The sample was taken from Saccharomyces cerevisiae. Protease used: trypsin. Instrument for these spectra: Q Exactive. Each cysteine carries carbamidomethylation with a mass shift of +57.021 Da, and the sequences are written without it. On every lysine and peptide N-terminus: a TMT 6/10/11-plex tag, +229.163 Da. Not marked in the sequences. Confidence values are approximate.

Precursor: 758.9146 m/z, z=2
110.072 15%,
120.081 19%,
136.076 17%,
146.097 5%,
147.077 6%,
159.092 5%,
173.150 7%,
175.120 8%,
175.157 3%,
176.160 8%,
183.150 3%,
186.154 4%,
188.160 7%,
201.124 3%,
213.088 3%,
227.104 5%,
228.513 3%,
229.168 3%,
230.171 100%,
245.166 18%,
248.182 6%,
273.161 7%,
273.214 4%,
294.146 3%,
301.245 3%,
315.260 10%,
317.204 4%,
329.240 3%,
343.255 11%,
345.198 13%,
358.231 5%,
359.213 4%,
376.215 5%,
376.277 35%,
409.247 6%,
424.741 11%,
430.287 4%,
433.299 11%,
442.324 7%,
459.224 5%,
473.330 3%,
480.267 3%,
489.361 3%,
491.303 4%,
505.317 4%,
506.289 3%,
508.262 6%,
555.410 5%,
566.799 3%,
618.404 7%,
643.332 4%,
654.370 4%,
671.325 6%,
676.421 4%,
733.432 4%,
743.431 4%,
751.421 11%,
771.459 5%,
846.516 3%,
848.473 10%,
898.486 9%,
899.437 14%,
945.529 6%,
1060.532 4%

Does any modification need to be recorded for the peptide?
No modifications to list.

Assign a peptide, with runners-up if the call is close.
DYYLDLEK
Reliability: 0.99

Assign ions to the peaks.
imm(Y) = 136.076, cleaved tag = 230.171, a1 = 317.204, b1 = 345.198, y1 = 376.277, a2 = 480.267, y2 = 505.317, b2 = 508.262, y3 = 618.404, a3 = 643.332, b3 = 671.325, y4 = 733.432, y5 = 846.516, b5 = 899.437

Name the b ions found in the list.
b1, b2, b3 and b5.